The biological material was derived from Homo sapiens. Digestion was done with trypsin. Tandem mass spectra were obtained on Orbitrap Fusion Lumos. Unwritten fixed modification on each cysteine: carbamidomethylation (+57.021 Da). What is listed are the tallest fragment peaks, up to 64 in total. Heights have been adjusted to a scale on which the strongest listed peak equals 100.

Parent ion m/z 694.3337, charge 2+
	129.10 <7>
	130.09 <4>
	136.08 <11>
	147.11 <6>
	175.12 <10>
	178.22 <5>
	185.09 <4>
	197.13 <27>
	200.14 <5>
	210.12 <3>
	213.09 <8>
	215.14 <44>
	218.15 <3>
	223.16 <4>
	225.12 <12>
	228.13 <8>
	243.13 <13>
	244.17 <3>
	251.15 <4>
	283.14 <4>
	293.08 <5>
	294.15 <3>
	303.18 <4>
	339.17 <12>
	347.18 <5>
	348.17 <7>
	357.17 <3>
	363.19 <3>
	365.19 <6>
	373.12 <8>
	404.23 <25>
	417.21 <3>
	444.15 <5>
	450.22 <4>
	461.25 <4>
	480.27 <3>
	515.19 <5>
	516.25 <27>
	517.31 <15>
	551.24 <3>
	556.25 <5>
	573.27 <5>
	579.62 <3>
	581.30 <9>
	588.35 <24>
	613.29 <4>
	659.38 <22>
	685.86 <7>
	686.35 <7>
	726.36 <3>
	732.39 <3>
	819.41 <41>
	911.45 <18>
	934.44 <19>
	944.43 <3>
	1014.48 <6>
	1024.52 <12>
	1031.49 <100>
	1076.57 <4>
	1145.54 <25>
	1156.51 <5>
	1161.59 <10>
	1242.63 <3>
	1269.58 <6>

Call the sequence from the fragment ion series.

A precursor at m/z 694.3337 with charge 2+ means a neutral mass of 1386.653 Da.

Beginning at water plus a proton (19.018), read the y ions from the C-terminus:
y1 175.12: +156.10 = R
y2 303.18: +128.06 = Q
y3 404.23: +101.05 = T
y4 517.31: +113.08 = L/I
y5 588.35: +71.04 = A
y6 659.38: +71.03 = A
y7 819.41: +160.03 = C(+57.02)
y8 934.44: +115.03 = D
y9 1031.49: +97.05 = P
y10 1145.54: +114.05 = N
From: last y ion; to: whole peptide (MH+); difference: 242.12 = a gap that could be E + L/I, or K + N, or N + Q

The b series goes from the N-terminus, and its starting value is a proton (1.007):
b2 243.13: +242.12 = a gap that could be E + L/I, or K + N
b3 357.17: +114.04 = N

So far the sequence reads [242.12]NPDCAALTQR, with masses in place of the unread parts. Read L as L or I.

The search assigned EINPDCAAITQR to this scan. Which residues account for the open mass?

The gap of 242.12 is EI, calculated 242.127.
The peptide's calculated mass is 1386.656 Da.

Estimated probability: 0.99
Fragment ions: 175.12 [y1]; 303.18 [y2]; 404.23 [y3]; 517.31 [y4]; 588.35 [y5]; 659.38 [y6]; 819.41 [y7]; 934.44 [y8]; 1031.49 [y9]; 516.25 [y9^2]; 1145.54 [y10]; 573.27 [y10^2]; 243.13 [b2]; 357.17 [b3]; 1014.48 [y9-NH3]; 225.12 [b2-H2O]; 339.17 [b3-H2O]; 551.24 [b5-H2O]; 215.14 [a2]; 185.09 [internal PD-CO]; 200.14 [internal IN-CO]; 213.09 [internal PD]; 228.13 [internal IN]; 373.12 [internal PDC]; 444.15 [internal PDCA]